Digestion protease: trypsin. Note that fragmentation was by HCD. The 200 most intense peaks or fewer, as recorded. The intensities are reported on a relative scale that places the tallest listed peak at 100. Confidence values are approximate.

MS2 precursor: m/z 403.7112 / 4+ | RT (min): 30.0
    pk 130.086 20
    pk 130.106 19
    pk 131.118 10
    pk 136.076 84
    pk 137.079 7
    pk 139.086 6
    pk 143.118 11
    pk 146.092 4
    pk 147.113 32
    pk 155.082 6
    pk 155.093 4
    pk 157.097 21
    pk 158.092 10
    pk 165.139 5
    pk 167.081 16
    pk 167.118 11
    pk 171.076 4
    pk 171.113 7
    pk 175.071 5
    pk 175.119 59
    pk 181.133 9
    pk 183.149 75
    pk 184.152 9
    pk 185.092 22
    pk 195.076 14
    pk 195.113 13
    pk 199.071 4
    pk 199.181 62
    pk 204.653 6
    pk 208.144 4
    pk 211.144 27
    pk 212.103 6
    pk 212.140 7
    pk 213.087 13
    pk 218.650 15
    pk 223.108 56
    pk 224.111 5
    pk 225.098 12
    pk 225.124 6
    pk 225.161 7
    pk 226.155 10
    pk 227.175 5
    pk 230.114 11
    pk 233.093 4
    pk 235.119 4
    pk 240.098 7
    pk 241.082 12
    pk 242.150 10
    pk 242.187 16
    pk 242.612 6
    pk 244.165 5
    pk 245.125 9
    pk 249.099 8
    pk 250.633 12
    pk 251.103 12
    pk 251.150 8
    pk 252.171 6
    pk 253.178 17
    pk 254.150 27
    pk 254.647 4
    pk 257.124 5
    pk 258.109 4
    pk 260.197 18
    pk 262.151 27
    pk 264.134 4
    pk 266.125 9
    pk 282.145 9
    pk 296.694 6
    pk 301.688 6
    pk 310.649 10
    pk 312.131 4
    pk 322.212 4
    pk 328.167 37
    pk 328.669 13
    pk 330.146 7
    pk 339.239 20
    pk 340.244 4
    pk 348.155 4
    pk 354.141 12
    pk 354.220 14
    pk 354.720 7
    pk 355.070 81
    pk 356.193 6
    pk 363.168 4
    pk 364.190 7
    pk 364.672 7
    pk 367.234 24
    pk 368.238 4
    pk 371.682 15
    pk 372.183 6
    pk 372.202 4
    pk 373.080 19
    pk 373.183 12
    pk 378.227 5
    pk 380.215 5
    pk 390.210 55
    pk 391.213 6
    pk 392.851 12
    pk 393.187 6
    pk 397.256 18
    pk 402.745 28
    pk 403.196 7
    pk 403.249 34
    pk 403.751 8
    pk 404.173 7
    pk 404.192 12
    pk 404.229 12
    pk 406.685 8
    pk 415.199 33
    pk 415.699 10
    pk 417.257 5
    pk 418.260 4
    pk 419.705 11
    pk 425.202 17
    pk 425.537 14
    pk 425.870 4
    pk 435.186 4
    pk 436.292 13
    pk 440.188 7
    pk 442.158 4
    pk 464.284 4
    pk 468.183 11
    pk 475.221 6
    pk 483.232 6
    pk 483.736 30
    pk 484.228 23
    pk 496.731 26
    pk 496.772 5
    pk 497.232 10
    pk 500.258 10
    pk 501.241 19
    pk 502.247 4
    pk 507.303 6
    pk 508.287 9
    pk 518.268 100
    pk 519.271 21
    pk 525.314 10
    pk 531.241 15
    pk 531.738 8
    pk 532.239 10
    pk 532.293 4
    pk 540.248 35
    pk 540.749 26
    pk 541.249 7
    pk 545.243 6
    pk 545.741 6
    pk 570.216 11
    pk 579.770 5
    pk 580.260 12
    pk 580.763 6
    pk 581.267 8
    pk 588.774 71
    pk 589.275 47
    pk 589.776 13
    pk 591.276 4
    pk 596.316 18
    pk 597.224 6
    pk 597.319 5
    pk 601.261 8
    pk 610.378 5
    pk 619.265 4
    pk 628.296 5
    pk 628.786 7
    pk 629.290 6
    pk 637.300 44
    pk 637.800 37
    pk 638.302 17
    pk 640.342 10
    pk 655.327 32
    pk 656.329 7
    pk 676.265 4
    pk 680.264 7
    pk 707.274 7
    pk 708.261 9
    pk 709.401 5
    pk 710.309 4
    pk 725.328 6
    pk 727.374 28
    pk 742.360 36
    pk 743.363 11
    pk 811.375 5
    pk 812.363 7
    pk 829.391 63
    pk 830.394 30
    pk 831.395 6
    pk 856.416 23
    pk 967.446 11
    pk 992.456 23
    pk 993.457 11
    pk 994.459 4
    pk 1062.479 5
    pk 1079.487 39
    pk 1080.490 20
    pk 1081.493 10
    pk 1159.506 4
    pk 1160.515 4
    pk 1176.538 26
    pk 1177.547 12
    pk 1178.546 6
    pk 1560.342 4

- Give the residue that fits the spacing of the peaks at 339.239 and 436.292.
  Peak-to-peak difference 97.053; matches proline (P), residue mass 97.053.

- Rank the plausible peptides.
  PLKPPSYSSHQQSR
Match probability: 99%

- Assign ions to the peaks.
  518.27 (y4), 136.08 (Y immonium), 183.15 (a2), 588.77 (y10++), 829.39 (y7), 175.12 (y1), 223.11 (SY-CO internal), 390.21 (y3), 589.28 (y10++ isotope), 637.30 (y11++), 1079.49 (y9), 637.80 (y11++ isotope), 328.17 (y5++), 742.36 (y6), 540.25 (y9++), 415.20 (y7++), 655.33 (y5), 830.39 (y7 isotope), 211.14 (b2), 262.15 (y2), 496.73 (y8++), 1176.54 (y10), 540.75 (y9++ isotope), 992.46 (y8), 185.09 (PS internal), 157.10 (PS-CO internal), 519.27 (y4 isotope), 1080.49 (y9 isotope), 339.24 (b3), 501.24 (y4-NH3), 425.20 (y11+++), 638.30 (y11++ 2nd isotope), 242.19 (LK internal), 167.08 (PS-H2O internal), 531.24 (y9-H2O++), 371.68 (y6++), 218.65 (b4++), 425.54 (y11+++ isotope), 195.11 (PP internal), 328.67 (y5++ isotope), 589.78 (y10++ 2nd isotope), 436.29 (b4), 251.10 (SY internal), 225.10 (SH internal), 392.85 (y10+++), 580.26 (y10-NH3++), 1177.55 (y10 isotope), 250.63 (y4-H2O++), 373.18 (y3-NH3), 993.46 (y8 isotope), 167.12 (PP-CO internal), 743.36 (y6 isotope), 158.09 (y1-NH3), 497.23 (y8++ isotope), 226.16 (KP internal), 500.26 (y4-H2O), 532.24 (PPSYS internal), 415.70 (y7++ isotope), 1081.49 (y9 2nd isotope), 282.15 (PPS internal), 245.13 (y2-NH3), 266.13 (HQ internal), 184.15 (a2 isotope), 581.27 (y10-NH3++ 2nd isotope), 406.69 (y7-NH3++), 531.74 (y9-H2O++ isotope), 656.33 (y5 isotope), 812.36 (y7-NH3), 440.19 (SSHQ internal), 137.08 (Y immonium isotope), 628.79 (y11-NH3++), 330.15 (PSY-H2O internal), 541.25 (y9++ 2nd isotope), 393.19 (y10+++ isotope), 629.29 (y11-NH3++ isotope), 391.21 (y3 isotope), 725.33 (y6-NH3), 301.69 (b6-H2O++), 1178.55 (y10 2nd isotope), 580.76 (y10-NH3++ isotope), 372.18 (y6++ isotope), 831.40 (y7 2nd isotope), 224.11 (SY-CO internal isotope), 257.12 (QQ internal), 579.77 (y10-H2O++), 175.07 (SS internal), 811.38 (y7-H2O), 628.30 (y11-H2O++), 1159.51 (y10-NH3), 1160.52 (y10-NH3 isotope), 425.87 (y11+++ 2nd isotope), 264.13 (PPS-H2O internal), 502.25 (y4-NH3 isotope), 348.16 (PSY internal), 994.46 (y8 2nd isotope), 340.24 (b3 isotope), 363.17 (y6-NH3++), 435.19 (PSYS internal), 312.13 (SSH internal), 372.20 (y3-H2O), 322.21 (b3-NH3), 233.09 (SY-H2O internal)

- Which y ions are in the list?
  y1, y2, y3, y4, y5, y6, y7, y8, y9, y10 and y11.

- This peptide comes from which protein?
  Junctional cadherin 5-associated protein (JCAD, Q9P266), residues 292 to 305.

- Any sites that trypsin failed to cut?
  No.

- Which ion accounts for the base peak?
  At m/z 518.268: y4, corresponding to the last 4 residues (QQSR), charge 1+.